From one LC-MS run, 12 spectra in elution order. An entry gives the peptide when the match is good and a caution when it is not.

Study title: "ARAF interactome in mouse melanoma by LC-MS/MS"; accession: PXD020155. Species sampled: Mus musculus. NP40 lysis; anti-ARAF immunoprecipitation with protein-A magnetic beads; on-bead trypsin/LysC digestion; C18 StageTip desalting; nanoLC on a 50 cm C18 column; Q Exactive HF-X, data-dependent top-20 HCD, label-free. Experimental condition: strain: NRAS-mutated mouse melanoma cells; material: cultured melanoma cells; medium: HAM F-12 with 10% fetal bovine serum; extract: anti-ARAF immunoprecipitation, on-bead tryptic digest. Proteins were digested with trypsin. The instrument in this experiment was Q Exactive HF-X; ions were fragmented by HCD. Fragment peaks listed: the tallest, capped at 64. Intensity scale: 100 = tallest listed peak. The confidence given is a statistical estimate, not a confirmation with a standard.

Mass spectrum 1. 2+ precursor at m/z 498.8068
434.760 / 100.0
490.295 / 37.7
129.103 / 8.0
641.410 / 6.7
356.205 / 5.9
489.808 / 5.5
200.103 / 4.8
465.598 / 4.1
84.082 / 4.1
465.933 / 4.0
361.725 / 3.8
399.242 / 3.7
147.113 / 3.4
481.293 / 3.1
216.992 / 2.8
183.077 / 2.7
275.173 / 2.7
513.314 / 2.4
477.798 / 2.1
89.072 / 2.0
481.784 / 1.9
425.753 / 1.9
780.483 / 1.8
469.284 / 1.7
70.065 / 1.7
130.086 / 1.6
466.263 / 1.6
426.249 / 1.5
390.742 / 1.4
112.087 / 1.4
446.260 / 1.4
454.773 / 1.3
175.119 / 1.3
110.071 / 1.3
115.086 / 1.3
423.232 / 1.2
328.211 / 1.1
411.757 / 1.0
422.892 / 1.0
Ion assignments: 147.11 y1, 275.17 y3, 641.41 y6, 200.10 b2, 356.21 b3, 361.73 b6++, 425.75 b8++, 129.10 y1-H2O, 130.09 y1-NH3, 780.48 y7-NH3, 390.74 y7-NH3++, 454.77 y8-NH3++, 183.08 b2-NH3, 328.21 a3, 490.30 p-NH3++, 70.07 imm. P, 84.08 imm. K-NH3, 112.09 imm. R-NH3
Shortlist:
  AQRPLRGAK	high
Monoisotopic mass: 995.5988 Da
Cleavages seen: 4 of 8
Stretches of unproven order: A1-Q2, P4-R6, G7-A8

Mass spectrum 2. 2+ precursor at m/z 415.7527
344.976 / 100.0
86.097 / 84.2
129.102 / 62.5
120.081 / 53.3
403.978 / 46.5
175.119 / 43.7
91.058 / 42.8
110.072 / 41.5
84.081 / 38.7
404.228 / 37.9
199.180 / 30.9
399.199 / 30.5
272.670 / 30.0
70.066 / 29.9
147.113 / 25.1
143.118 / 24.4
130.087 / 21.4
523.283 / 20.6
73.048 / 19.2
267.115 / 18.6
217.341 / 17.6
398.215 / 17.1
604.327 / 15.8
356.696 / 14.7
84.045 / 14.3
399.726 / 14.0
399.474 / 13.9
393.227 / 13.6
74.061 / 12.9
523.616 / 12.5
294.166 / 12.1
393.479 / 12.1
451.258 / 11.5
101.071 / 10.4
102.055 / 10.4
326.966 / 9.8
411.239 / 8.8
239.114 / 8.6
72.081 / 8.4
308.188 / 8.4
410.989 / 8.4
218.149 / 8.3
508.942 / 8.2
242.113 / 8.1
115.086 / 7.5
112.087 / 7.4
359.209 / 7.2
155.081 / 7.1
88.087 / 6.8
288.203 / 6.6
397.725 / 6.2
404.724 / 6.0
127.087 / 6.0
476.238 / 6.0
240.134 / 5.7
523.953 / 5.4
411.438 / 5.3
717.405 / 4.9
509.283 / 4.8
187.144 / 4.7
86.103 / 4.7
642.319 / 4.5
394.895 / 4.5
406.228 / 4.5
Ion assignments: 147.11 y1, 218.15 y2, 476.24 y4, 604.33 y5, 717.41 y6, 359.21 y6++, 129.10 y1-H2O, 130.09 y1-NH3, 199.18 a2, 84.05 imm. E-H2O, 84.08 imm. K-NH3, 86.10 imm. L/I, 102.06 imm. E
Shortlist:
  ILKEEAK	high
Monoisotopic mass: 829.4909 Da
Cleavages seen: 5 of 6
Stretches of unproven order: none

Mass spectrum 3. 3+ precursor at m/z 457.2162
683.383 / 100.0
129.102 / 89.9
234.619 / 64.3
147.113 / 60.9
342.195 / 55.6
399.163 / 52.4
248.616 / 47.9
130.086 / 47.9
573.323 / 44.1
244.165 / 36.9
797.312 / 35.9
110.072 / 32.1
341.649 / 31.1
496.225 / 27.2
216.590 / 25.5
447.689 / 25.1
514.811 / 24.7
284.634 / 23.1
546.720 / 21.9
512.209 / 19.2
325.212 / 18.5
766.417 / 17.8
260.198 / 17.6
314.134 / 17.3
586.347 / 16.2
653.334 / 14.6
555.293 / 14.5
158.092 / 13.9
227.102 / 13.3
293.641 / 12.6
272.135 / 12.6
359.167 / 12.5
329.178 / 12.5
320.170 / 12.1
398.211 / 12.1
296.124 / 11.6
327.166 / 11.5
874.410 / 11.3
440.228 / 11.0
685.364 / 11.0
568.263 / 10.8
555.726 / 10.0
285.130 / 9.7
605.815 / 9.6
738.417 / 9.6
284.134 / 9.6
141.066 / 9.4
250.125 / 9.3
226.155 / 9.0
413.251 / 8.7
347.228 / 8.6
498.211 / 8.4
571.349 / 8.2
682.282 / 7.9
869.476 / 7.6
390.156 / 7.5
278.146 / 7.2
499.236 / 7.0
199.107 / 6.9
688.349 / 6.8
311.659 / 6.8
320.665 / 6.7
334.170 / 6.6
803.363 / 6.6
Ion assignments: 147.11 y1, 260.20 y2, 347.23 y3, 573.32 y5, 688.35 y6, 874.41 y8, 272.14 b2, 359.17 b3, 496.23 b4, 248.62 b4++, 284.13 b5++, 682.28 b6, 341.65 b6++, 797.31 b7, 399.16 b7++, 447.69 b8++, 512.21 b9++, 555.73 b10++, 129.10 y1-H2O, 130.09 y1-NH3, 390.16 b7-H2O++, 546.72 b10-H2O++, 199.11 PE-CO internal, 227.10 PE internal, 296.12 PES-H2O internal, 314.13 PES internal, 110.07 imm. H
Shortlist:
  RDSHADDPESIK	high
Monoisotopic mass: 1368.6270 Da
Cleavages seen: 10 of 11
Stretches of unproven order: R1-D2

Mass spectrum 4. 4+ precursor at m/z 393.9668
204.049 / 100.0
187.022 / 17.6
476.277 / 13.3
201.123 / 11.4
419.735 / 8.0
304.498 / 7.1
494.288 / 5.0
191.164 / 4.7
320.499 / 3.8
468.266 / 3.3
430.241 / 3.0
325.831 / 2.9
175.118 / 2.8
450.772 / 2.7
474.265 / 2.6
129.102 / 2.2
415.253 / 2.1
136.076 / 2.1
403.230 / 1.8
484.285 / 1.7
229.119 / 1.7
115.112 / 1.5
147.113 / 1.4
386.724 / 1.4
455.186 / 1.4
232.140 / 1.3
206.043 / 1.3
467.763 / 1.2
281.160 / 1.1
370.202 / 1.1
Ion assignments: 147.11 y1, 415.25 y7++, 450.77 y8++, 494.29 y9++, 129.10 y1-H2O, 455.19 b4-H2O
Shortlist:
  QQSEISAAVERARK	fairly high
Monoisotopic mass: 1571.8380 Da
Cleavages seen: 4 of 13
Stretches of unproven order: Q1-I5, A8-R13

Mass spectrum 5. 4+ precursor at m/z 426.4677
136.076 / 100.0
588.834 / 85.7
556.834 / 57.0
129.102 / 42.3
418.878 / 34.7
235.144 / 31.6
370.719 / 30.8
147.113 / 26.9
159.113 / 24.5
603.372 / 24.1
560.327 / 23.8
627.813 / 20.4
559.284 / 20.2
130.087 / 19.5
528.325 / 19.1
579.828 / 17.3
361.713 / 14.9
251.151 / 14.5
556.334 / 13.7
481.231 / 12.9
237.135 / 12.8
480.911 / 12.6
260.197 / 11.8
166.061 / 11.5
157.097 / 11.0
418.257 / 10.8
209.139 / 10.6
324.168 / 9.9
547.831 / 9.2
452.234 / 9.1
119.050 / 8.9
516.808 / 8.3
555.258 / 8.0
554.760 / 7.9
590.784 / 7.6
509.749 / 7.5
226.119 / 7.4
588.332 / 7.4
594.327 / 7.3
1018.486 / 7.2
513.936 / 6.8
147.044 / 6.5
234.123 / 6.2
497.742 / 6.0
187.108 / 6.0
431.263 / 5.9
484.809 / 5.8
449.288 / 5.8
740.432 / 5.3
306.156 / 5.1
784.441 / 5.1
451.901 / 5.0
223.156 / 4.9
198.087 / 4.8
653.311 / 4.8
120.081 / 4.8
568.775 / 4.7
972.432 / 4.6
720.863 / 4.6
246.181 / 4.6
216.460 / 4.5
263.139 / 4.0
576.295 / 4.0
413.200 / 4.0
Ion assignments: 147.11 y1, 431.26 y4, 452.23 y8++, 1018.49 y9, 509.75 y9++, 559.28 y10++, 627.81 y11++, 418.88 y11+++, 451.90 y12+++, 720.86 y13++, 480.91 y13+++, 513.94 y14+++, 263.14 b2, 129.10 y1-H2O, 130.09 y1-NH3, 235.14 a2, 306.16 SVH-H2O internal, 324.17 SVH internal, 136.08 imm. Y
Shortlist:
  YVSVHVDNSRDLGNK	high
Monoisotopic mass: 1701.8434 Da
Cleavages seen: 9 of 14
Stretches of unproven order: N8-D11, L12-N14

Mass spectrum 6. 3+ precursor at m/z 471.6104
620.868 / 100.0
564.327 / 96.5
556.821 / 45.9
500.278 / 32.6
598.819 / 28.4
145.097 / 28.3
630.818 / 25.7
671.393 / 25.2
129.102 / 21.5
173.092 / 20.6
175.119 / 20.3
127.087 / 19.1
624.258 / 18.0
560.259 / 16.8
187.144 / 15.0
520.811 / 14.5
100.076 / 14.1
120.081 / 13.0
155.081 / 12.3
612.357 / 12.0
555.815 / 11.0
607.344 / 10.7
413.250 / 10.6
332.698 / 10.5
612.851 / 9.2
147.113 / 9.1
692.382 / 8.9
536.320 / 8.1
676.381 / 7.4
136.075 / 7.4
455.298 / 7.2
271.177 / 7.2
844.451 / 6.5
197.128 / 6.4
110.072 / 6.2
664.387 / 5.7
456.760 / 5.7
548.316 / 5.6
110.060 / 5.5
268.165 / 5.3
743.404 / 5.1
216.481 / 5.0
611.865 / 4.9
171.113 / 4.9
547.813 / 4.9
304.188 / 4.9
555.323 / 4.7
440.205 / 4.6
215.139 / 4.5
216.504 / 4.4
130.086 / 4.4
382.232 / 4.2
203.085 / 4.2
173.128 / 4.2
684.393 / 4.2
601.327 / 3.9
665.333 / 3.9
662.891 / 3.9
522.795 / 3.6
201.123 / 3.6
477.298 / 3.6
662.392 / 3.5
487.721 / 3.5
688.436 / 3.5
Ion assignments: 147.11 y1, 684.39 y5, 477.30 y7++, 520.81 y8++, 564.33 y9++, 620.87 y10++, 671.39 y11++, 173.09 b2, 129.10 y1-H2O, 130.09 y1-NH3, 611.87 y10-H2O++, 612.36 y10-NH3++, 662.39 y11-H2O++, 155.08 b2-H2O, 268.17 b3-H2O, 145.10 a2, 173.13 LS-CO internal, 187.14 TL-CO internal, 197.13 TL-H2O internal, 201.12 LS internal, 215.14 TL internal, 110.07 imm. H, 662.89 y11-H2O++ iso1
Shortlist:
  ATLSSIRHMIRK	high
Monoisotopic mass: 1411.8082 Da
Cleavages seen: 7 of 11
Stretches of unproven order: I6-R7, H8-R11

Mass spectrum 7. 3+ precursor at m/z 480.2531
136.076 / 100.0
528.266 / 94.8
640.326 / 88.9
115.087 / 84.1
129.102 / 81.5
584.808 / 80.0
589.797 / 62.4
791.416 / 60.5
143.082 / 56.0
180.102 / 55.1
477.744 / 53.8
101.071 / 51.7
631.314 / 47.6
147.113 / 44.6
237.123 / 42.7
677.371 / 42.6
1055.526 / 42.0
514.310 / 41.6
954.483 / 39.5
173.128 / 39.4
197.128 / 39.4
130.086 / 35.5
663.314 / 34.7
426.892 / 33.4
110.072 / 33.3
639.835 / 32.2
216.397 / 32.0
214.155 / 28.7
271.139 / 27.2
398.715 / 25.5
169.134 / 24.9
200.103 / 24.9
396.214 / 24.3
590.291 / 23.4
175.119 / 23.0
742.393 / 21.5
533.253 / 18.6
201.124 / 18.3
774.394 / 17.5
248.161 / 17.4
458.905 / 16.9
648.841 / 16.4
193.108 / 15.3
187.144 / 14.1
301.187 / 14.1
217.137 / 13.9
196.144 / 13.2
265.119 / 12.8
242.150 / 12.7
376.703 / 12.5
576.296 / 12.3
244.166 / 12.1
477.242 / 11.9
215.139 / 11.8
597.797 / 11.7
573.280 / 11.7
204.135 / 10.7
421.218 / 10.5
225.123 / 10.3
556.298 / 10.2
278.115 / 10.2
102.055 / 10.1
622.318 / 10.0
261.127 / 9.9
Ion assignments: 147.11 y1, 244.17 y2, 301.19 y3, 514.31 y5, 677.37 y6, 791.42 y7, 396.21 y7++, 954.48 y8, 477.74 y8++, 1055.53 y9, 528.27 y9++, 584.81 y10++, 648.84 y11++, 143.08 b2, 271.14 b3, 129.10 y1-H2O, 130.09 y1-NH3, 774.39 y7-NH3, 576.30 y10-NH3++, 639.84 y11-H2O++, 640.33 y11-NH3++, 631.31 b6-NH3, 115.09 a2, 187.14 LT-CO internal, 197.13 LT-H2O internal, 200.10 AQ internal, 214.16 QL-CO internal, 215.14 LT internal, 237.12 TY-CO internal, 242.15 QL internal, 265.12 TY internal, 278.12 YN internal, 101.07 imm. Q, 136.08 imm. Y
Shortlist:
  AAQLTYNYGRGPK	high
Monoisotopic mass: 1437.7365 Da
Cleavages seen: 10 of 12
Stretches of unproven order: G9-R10

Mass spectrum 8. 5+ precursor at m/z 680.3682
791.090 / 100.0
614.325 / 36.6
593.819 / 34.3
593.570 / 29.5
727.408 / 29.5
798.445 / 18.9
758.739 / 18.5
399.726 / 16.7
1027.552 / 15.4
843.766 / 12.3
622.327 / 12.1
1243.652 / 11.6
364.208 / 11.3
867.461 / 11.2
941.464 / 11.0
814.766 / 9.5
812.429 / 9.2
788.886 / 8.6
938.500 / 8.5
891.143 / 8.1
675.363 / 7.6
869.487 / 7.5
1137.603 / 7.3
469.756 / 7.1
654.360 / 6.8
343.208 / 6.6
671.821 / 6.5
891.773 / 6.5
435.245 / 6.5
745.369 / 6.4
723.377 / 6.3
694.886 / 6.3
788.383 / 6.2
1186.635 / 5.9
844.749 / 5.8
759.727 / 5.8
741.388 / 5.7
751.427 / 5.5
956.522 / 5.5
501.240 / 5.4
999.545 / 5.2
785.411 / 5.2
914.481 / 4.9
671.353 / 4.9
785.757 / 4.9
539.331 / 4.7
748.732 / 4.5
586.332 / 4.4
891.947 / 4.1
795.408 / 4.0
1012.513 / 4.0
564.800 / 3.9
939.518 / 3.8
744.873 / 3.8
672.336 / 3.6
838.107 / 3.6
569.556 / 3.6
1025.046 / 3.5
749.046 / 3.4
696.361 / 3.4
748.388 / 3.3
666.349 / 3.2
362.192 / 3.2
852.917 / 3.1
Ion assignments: 1025.05 y20++, 1137.60 y22++, 758.74 y22+++, 791.09 y23+++, 814.77 y24+++, 867.46 y26+++, 891.14 y27+++, 501.24 b5, 614.33 b6, 727.41 b7, 364.21 b7++, 798.45 b8, 399.73 b8++, 869.49 b9, 435.25 b9++, 956.52 b10, 1027.55 b11, 675.36 b14++, 666.35 b19+++, 938.50 b10-H2O, 469.76 b10-H2O++, 586.33 a6, 343.21 SVR internal
Shortlist:
  RGAESILAASAPPQHQERPGAVAIGSVRGQTTGK	fairly high
Monoisotopic mass: 3396.7974 Da
Cleavages seen: 10 of 33
Stretches of unproven order: R1-S5, P13-Q14, H15-P19, G20-K34

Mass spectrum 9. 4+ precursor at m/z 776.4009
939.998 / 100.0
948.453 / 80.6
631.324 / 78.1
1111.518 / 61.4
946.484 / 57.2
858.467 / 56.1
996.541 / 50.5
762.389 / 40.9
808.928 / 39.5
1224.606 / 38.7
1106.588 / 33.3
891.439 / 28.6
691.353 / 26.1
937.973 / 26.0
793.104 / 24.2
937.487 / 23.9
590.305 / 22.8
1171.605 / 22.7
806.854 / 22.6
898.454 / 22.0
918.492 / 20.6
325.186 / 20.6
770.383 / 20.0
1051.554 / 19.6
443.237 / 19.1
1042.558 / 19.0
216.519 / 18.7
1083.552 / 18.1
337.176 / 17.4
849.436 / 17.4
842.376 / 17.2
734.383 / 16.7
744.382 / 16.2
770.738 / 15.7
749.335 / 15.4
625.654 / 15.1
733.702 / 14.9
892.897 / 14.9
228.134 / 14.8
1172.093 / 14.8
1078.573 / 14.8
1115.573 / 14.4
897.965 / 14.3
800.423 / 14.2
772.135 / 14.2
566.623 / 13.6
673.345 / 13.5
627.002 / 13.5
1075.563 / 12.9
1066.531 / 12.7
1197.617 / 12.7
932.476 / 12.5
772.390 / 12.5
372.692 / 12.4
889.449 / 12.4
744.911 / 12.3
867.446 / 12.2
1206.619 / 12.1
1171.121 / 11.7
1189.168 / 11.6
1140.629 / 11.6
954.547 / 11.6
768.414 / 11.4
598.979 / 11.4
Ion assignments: 1075.56 y10, 744.91 y13++, 808.93 y14++, 858.47 y15++, 940.00 y16++, 627.00 y16+++, 996.54 y17++, 1106.59 y19++, 1171.12 y20++, 1206.62 y21++, 443.24 b4, 590.31 b5, 691.35 b6, 762.39 b7, 891.44 b8, 948.45 b9, 1111.52 b10, 1224.61 b11, 889.45 y8-H2O, 800.42 y14-NH3++, 1197.62 y21-H2O++, 673.35 b6-H2O, 337.18 b6-H2O++, 744.38 b7-H2O, 372.69 b7-H2O++, 772.14 p-NH3++++, 228.13 VQ internal, 772.39 p-NH3++++ iso1
Shortlist:
  RASQFTAEGYLYVQEKRPAPFGSSWVK	fairly high
Monoisotopic mass: 3101.5723 Da
Cleavages seen: 12 of 26
Stretches of unproven order: R1-Q4, E15-R17, P18-K27

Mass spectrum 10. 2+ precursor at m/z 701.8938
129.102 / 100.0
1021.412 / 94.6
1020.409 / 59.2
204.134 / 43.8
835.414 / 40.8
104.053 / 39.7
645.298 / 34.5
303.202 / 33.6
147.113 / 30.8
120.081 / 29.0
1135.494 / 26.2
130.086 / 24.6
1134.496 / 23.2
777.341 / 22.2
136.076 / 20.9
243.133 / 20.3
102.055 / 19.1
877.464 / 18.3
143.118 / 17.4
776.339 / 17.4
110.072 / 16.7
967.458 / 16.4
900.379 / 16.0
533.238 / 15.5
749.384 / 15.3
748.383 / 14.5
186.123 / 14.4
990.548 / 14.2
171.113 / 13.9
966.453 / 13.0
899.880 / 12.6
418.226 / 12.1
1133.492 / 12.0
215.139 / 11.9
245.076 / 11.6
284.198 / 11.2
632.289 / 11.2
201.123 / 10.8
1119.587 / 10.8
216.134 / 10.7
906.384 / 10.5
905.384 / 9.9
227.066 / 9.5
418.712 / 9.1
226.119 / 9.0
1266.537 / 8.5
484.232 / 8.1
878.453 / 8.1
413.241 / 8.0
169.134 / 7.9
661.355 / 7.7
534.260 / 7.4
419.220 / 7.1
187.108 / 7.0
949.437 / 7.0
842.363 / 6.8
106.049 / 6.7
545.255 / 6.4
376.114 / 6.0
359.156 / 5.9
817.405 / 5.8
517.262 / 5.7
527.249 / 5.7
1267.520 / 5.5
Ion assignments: 147.11 y1, 877.46 y8, 990.55 y9, 1119.59 y10, 171.11 b2, 284.20 b3, 413.24 b4, 129.10 y1-H2O, 130.09 y1-NH3, 143.12 a2, 102.06 imm. E
Shortlist:
  GILEINETSSVLK	fairly high
Monoisotopic mass: 1401.7715 Da
Cleavages seen: 5 of 12
Stretches of unproven order: G1-I2, N6-L12

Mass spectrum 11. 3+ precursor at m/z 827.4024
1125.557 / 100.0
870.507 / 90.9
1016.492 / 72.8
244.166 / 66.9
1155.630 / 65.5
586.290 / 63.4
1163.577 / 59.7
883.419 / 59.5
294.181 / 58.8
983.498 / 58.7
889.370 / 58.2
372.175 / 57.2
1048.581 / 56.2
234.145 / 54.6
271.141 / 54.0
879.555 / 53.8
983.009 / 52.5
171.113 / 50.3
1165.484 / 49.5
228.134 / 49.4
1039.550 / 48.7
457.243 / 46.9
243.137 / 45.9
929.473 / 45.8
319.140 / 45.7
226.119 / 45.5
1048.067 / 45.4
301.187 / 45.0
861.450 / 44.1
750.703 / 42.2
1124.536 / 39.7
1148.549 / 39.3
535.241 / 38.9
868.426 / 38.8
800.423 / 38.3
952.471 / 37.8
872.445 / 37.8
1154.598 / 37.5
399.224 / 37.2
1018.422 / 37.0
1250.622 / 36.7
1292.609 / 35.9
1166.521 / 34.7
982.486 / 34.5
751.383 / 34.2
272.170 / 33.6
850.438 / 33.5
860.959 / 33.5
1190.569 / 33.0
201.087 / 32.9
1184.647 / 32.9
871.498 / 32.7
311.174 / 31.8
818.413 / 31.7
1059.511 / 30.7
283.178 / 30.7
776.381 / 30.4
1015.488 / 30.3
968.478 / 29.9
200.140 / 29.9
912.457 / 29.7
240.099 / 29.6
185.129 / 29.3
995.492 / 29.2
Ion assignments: 234.15 y2, 889.37 y7, 1018.42 y8, 1165.48 y9, 1148.55 y20++, 185.13 b2, 879.56 b9, 929.47 b17++, 1059.51 b19++
Shortlist:
  AILAARSPVFSAMFEHEMEESK	fairly high
Monoisotopic mass: 2479.1876 Da
Cleavages seen: 8 of 21
Stretches of unproven order: A1-I2, L3-V9, F10-M13, H16-E17, M18-E19, S21-K22

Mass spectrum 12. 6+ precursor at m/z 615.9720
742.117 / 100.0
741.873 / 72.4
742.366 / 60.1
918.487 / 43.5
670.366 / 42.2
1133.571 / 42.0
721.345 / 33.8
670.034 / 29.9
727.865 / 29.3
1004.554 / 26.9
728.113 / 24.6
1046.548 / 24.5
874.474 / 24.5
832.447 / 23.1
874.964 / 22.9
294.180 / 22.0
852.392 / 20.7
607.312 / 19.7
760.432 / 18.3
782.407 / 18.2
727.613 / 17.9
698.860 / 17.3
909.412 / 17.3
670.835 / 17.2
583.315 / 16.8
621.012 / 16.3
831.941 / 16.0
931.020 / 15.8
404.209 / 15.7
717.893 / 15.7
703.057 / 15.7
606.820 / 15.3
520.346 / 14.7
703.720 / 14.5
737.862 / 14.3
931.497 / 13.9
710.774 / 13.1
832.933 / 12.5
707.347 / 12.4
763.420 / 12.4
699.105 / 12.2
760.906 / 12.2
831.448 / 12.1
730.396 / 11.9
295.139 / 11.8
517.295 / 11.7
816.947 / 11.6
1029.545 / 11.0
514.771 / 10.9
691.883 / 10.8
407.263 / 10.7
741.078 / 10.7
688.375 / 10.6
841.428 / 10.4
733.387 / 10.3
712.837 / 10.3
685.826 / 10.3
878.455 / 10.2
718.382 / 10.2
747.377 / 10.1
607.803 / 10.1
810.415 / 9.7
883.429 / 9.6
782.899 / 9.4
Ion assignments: 691.88 y11++, 760.43 y12++, 816.95 y13++, 874.47 y14++, 583.32 y14+++, 931.02 y15++, 621.01 y15+++, 1004.55 y16++, 670.03 y16+++, 703.06 y17+++, 670.37 y16+++ iso1
Shortlist:
  GGGYESEDAYQNAELVFLDIHNIHVMRESLRK	low